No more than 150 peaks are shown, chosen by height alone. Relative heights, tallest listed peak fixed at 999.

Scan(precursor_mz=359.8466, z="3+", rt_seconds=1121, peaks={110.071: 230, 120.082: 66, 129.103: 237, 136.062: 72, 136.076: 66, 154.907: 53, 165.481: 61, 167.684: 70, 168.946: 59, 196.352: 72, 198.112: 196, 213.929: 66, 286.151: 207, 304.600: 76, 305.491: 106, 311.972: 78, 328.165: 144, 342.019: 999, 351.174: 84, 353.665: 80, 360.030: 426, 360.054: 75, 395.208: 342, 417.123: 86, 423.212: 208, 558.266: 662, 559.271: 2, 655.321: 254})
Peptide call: REHPYGRY (confidence 0.99)
Error: +2.6 ppm | Bond coverage: 4 of 7 | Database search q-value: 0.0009 | Precursor neutral mass: 1076.518 Da | Residues whose order the peaks leave open: R1-E2, G6-Y8
Peak annotations: 110.071 Imm-H, 136.076 Imm-Y, 286.151 b2, 328.165 y5++, 395.208 y3, 423.212 b3, 558.266 y4, 559.271 y4 iso1, 655.321 y5

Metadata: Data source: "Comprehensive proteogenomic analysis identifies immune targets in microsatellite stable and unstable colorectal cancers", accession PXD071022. In terms of species, the sample is from Homo sapiens. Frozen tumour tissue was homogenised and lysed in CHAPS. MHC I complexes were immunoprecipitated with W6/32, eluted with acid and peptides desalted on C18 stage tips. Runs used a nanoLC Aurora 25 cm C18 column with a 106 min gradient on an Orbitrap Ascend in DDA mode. The sample: material: primary tumor tissue (large intestine); clinical group: colorectal adenocarcinoma; extract: HLA class I peptides (W6/32 immunoprecipitation). A protease was not used on the sample before the peptides were measured. Instrument = Orbitrap Ascend.